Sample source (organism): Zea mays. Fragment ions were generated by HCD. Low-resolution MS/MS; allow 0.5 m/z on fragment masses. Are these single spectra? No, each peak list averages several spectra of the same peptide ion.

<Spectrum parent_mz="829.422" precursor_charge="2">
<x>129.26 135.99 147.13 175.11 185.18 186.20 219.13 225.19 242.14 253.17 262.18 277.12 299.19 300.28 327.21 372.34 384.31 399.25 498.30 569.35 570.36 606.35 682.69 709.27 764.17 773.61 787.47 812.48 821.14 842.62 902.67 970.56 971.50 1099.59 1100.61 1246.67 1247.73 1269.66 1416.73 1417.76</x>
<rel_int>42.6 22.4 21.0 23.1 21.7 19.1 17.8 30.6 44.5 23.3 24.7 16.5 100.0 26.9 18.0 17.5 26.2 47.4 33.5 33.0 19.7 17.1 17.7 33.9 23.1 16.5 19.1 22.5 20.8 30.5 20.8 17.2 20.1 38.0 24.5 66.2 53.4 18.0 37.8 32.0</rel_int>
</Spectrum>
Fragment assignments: y1+ +K (147.13); y2+ +D (262.18); y3+ +H (399.25); y4+ +V (498.30); y5+ +A (569.35); y7+ +C(cam)L (842.62); y8+ +Q (970.56); y9+ +E (1099.59); y10+ +F (1246.67); y12+ +GI (1416.73); y12++ (709.27); b2+ +IQ (242.14); b3+ +G (299.19); y1-H2O+ (129.26); b2-NH3+ (225.19); a4+ (384.31); y9+ iso1 (1100.61); y10+ iso1 (1247.73); y12+ iso1 (1417.76)
Call: IQGIFEQC(cam)LAVHDK (confidence 0.99)
Matched intensity: 64%
Bond coverage: 11 of 13
Residues whose order the peaks leave open: I1-Q2, C8-L9